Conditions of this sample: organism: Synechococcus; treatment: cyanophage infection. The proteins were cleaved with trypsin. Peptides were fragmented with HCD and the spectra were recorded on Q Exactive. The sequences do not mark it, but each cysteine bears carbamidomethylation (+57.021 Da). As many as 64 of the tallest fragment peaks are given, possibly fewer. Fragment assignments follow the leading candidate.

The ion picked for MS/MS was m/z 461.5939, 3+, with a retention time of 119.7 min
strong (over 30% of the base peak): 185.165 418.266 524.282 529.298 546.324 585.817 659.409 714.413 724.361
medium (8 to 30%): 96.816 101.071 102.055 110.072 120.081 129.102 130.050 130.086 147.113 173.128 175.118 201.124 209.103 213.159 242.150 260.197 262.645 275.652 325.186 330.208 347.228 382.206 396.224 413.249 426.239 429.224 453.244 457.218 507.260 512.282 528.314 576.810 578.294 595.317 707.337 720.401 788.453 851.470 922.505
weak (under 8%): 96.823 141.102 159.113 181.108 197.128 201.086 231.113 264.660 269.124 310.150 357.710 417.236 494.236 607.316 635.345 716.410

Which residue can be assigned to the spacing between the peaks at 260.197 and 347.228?
It works out to 87.031, which fits serine (S) (residue mass 87.032).

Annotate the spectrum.
147.113 = y1 | 260.197 = y2 | 347.228 = y3 | 418.266 = y4 | 546.324 = y5 | 659.409 = y6 | 330.208 = y6++ | 788.453 = y7 | 396.224 = b4 | 524.282 = b5 | 595.317 = b6 | 724.361 = b7 | 129.102 = y1-H2O | 130.086 = y1-NH3 | 201.124 = y4-NH3++ | 528.314 = y5-H2O | 529.298 = y5-NH3 | 264.660 = y5-H2O++ | 507.260 = b5-NH3 | 578.294 = b6-NH3 | 707.337 = b7-NH3 | 141.102 = a2 | 325.186 = internal PLN | 453.244 = internal PLNQ | 101.071 = imm Q | 102.055 = imm E

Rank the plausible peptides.
APLNQAEIQASIK, probability 0.99

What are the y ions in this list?
y1, y2, y3, y4, y5, y6 and y7.

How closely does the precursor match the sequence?
The calculated m/z equals 461.5928; accordingly, the error equals +2.4 ppm.

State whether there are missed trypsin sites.
No missed sites.

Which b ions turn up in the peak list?
b4, b5, b6 and b7.